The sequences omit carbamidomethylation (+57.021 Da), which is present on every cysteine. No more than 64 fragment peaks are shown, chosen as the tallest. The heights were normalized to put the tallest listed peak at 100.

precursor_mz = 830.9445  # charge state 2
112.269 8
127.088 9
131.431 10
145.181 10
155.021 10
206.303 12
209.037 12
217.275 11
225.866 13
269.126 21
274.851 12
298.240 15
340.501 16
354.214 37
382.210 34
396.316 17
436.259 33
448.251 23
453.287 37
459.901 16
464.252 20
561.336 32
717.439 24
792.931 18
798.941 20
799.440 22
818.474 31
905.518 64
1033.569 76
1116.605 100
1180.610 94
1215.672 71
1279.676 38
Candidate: GPNLVM(+15.99)QSTGVLTATR
Confidence: 99%
Modifications: oxidation on M6 | Formula: C69H121N21O24S | Precursor mass error: +7.8 ppm | Residues whose order the peaks leave open: G1-N3, G10-V11, T13-R16
Assignments:
127.088,a2
269.126,b3
354.214,a4
382.210,b4
448.251,y4
464.252,b5-NH3
561.336,y5
717.439,y7
798.941,prec-CH4SO^2+
799.440,prec-CH4SO^2+ isotope
818.474,y8
905.518,y9
1033.569,y10
1116.605,y11-CH4SO
1180.610,y11
1215.672,y12-CH4SO
1279.676,y12

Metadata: The sample under study is from Homo sapiens. Fragmentation mode: HCD.